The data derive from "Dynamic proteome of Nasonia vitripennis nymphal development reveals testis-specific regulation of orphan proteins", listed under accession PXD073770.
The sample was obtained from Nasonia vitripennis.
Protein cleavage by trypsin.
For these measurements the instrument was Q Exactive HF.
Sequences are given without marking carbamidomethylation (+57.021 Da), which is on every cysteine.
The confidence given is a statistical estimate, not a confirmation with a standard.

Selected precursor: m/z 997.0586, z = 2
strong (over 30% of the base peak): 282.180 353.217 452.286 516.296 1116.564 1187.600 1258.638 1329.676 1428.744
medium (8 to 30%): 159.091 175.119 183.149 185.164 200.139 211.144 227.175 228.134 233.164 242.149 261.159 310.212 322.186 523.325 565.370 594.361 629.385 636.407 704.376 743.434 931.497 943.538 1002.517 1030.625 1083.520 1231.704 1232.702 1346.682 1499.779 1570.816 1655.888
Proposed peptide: LVPLAAVAAANCVNIPLMR
Chance of being right: 99%
Modifications: only the fixed ones | Chemical formula: C88H153N25O23S2 | Monoisotopic mass: 1992.1013 Da | Error: +0.7 ppm | Share of listed intensity explained: 76% | Cleavages seen: 12 of 18 | Source protein: Sidoreflexin (A0A7M7QWC7) | Stretches of unproven order: L1-P3, C12-N14, P16-M18
Interpreted peaks:
| m/z | ion |
|---|---|
| 175.119 | y(1) |
| 183.149 | internal-PL-CO |
| 185.164 | a(2) |
| 200.139 | internal-NI-CO |
| 211.144 | internal-PL |
| 228.134 | internal-NI |
| 242.149 | internal-AAV |
| 282.180 | internal-PLA |
| 310.212 | b(3) |
| 353.217 | internal-PLAA |
| 452.286 | internal-PLAAV |
| 516.296 | y(4) |
| 523.325 | internal-PLAAVA |
| 565.370 | b(6) |
| 629.385 | y(5) |
| 1002.517 | y(8) |
| 1116.564 | y(9) |
| 1187.600 | y(10) |
| 1258.638 | y(11) |
| 1329.676 | y(12) |
| 1428.744 | y(13) |
| 1499.779 | y(14) |
| 1570.816 | y(15) |